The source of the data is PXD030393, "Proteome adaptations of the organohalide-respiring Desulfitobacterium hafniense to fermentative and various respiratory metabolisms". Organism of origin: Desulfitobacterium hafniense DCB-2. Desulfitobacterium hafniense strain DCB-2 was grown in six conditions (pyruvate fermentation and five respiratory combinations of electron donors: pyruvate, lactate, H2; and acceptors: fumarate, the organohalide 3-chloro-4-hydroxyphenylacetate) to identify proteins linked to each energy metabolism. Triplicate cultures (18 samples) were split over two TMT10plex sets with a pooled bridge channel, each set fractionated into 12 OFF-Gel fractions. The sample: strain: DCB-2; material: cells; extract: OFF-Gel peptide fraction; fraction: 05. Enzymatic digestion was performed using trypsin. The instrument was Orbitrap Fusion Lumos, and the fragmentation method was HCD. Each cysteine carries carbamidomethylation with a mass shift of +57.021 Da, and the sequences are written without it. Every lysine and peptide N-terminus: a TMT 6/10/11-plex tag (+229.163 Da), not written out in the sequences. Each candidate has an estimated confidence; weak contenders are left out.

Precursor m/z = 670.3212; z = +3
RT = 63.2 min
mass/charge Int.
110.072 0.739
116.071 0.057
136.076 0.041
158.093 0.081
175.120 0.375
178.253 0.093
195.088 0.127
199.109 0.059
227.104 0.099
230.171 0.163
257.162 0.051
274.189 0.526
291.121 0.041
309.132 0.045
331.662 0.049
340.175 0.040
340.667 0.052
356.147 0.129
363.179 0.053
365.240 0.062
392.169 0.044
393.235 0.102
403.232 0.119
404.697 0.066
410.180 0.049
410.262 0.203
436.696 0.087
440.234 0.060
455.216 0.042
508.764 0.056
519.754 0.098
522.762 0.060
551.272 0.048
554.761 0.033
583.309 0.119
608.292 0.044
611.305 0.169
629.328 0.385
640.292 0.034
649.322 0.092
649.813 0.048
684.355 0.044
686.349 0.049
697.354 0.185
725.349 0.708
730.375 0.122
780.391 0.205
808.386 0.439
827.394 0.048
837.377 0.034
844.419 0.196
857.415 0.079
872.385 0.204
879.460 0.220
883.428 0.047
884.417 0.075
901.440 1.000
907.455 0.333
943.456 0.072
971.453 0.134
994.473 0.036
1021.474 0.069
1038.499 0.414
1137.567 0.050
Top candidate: YW(diox)NM(ox)VHGNTPEEVR (strong, 90%)
Elemental formula: C84[13C]4H130N23[15N]O28S; Calculated mass: 2007.9312 Da; Precursor error: +5.3 ppm; Neutral mass: 2007.942 Da; Stretches of unproven order: P10-E11
Peak identities: 175.12 y1 +R | 274.19 y2 +V | 403.23 y3 +E | 629.33 y5 +PE | 730.38 y6 +T | 844.42 y7 +N | 901.44 y8 +G | 1038.50 y9 +H | 519.75 y9^2 | 1137.57 y10 +V | 393.24 b1 +Y | 611.31 b2 +W(diox) | 725.35 b3 +N | 872.39 b4 +M(ox) | 971.45 b5 +V | 554.76 b6^2 +H | 640.29 b8^2 +GN | 158.09 y1-NH3 | 257.16 y2-NH3 | 827.39 y7-NH3 | 883.43 y8-H2O | 884.42 y8-NH3 | 1021.47 y9-NH3 | 808.39 b4-CH4SO | 907.46 b5-CH4SO | 365.24 a1 | 583.31 a2 | 697.35 a3 | 943.46 a5 | 195.09 int. HG | 199.11 int. TP | 227.10 int. PE | 309.13 int. HGN | 356.15 int. PEE | 410.18 int. HGNT | 455.22 int. PEEV | 110.07 immonium H | 136.08 immonium Y | 230.17 tag ion